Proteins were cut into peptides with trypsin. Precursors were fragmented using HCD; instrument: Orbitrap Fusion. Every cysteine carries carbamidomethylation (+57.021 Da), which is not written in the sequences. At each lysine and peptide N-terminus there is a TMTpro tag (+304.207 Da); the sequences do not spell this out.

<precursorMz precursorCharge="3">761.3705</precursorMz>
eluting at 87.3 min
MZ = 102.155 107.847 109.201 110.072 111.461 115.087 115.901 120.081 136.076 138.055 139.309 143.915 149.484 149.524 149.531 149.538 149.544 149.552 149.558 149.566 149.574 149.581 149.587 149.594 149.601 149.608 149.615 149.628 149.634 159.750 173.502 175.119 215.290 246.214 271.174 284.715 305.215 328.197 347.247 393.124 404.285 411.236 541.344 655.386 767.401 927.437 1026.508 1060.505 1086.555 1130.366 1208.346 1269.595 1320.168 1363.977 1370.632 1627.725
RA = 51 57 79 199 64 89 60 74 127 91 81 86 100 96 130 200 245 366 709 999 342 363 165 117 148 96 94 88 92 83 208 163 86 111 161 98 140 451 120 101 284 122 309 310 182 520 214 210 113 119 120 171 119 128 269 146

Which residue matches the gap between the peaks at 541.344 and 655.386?
Gap: 114.042 | Match: asparagine (N) | Residue mass: 114.043

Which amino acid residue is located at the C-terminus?
Arginine [R].

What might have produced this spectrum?
VHNPCTENVCYSVGVSR [confident]

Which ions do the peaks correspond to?
110.07 → imm. H
136.08 → imm. Y
175.12 → y(1)
271.17 → b(2)(2+)
305.22 → whole tag
328.20 → b(3)(2+)
404.29 → b(1)
541.34 → b(2)
655.39 → b(3)
767.40 → y(7)
927.44 → y(8)
1026.51 → y(9)
1269.60 → y(11)
1370.63 → y(12)
1627.73 → y(14)

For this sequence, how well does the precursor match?
Since the calculated m/z is 761.3708, the error works out to -0.3 ppm.

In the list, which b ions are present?
b1, b2 and b3.

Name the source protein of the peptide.
Signal-induced proliferation-associated 1-like protein 2 (Sipa1l2, Q80TE4), residues 738 to 754.

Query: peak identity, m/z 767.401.
m/z 767.401 corresponds to y(7), i.e. the last 7 residues (YSVGVSR), charge 1+.